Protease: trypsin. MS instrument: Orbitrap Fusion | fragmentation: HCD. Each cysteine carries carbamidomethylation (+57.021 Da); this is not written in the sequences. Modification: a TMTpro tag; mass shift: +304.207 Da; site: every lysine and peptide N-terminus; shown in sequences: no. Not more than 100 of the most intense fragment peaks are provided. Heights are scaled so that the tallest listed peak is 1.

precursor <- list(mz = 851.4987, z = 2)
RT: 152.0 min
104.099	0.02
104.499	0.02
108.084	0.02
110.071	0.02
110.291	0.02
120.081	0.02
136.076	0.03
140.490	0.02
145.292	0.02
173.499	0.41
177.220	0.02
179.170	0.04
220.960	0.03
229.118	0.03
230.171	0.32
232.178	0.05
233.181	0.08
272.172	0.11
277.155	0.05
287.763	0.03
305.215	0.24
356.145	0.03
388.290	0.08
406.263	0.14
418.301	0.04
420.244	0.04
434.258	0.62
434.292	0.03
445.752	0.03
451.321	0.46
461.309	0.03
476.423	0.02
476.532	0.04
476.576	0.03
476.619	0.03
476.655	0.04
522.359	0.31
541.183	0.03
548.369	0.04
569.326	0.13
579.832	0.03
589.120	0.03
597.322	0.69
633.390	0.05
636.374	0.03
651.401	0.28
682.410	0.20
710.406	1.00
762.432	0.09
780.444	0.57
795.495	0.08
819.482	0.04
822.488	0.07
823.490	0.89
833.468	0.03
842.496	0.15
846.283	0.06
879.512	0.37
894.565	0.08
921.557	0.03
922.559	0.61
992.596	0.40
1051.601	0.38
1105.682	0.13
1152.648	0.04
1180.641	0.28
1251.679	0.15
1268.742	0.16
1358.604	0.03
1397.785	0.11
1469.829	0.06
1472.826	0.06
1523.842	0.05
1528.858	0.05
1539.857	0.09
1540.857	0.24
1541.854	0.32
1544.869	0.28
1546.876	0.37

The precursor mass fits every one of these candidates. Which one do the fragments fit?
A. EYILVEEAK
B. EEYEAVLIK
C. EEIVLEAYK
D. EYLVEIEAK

A; EYILVEEAK.

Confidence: 0.99
Assigned peaks: 136.076 imm(Y) | 229.118 int VE | 277.155 int YI | 305.215 intact tag | 406.263 a1+ | 434.258 b1+ | 434.292 y1-NH3+ | 451.321 y1+ | 522.359 y2+ | 569.326 a2+ | 597.322 b2+ | 633.390 y3-H2O+ | 651.401 y3+ | 682.410 a3+ | 710.406 b3+ | 762.432 y4-H2O+ | 780.444 y4+ | 795.495 a4+ | 823.490 b4+ | 842.496 parent-H2O++ | 879.512 y5+ | 894.565 a5+ | 922.559 b5+ | 992.596 y6+ | 1051.601 b6+ | 1105.682 y7+ | 1152.648 a7+ | 1180.641 b7+ | 1251.679 b8+ | 1268.742 y8+